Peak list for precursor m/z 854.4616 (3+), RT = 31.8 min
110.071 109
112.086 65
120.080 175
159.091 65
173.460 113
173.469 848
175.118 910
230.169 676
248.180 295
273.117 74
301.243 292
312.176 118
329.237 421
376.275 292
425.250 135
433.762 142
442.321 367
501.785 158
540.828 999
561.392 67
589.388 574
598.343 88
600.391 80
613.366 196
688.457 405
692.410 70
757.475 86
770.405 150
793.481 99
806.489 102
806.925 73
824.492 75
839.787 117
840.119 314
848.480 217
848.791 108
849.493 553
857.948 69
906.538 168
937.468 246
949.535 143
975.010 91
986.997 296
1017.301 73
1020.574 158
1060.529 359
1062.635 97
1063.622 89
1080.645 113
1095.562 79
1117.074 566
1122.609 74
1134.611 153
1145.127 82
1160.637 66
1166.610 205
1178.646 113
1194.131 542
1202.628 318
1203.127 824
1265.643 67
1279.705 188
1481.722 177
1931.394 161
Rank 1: [TMT6plex]-VLFVC[Carbamidomethyl]TANMTDTIPRPLLDR
Estimated confidence: confident, 99%
Mods: a TMT 6/10/11-plex tag on the N-terminus and carbamidomethylation on C5
Formula: C110[13C]4H190N29[15N]O32S2
Precursor error: -3.1 ppm
Explained intensity: 66%
Bonds covered: 14 of 19
Source protein: Lon protease homolog, mitochondrial (PIM1, G0S8D7)
Protein positions: 716-735
Taxon: Chaetomium thermophilum
Residues the ladder does not order: T12-I13, P14-R15, P16-D19
Explained peaks: 112.09 (immonium R-17), 120.08 (immonium F), 175.12 (y(1)), 230.17 (cleaved tag), 273.12 (y(2)-17), 301.24 (a(1)), 329.24 (b(1)), 425.25 (y(7)-17^2+), 433.76 (y(7)^2+), 442.32 (b(2)), 540.83 (y(9)^2+), 561.39 (a(3)), 589.39 (b(3)), 598.34 (y(10)^2+), 613.37 (y(5)), 688.46 (b(4)), 692.41 (PRPLLD internal), 806.93 (y(14)^2+), 848.48 (b(5)), 848.79 (precursor-17^3+), 849.49 (y(7)-17), 937.47 (y(16)^2+), 949.54 (b(6)), 975.01 (b(15)^2+), 987.00 (y(17)^2+), 1020.57 (b(7)), 1060.53 (y(18)^2+), 1062.64 (y(9)-18), 1063.62 (y(9)-17), 1080.65 (y(9)), 1117.07 (y(19)^2+), 1134.61 (b(8)), 1178.65 (y(10)-17), 1194.13 (b(19)^2+), 1265.64 (b(9)), 1279.71 (y(11)-17), 1481.72 (b(11))

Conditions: Material from Thermochaetoides thermophila was analysed. Sample details: strain: CGMCC 3.17990; material: mycelium; medium: CCM medium; time: 3 days growth; temperature: 30, 50 and 55 °C mixed in one TMT set; fraction: 12. The digesting enzyme was trypsin. The instrument was Q Exactive Plus, and the fragmentation method was HCD.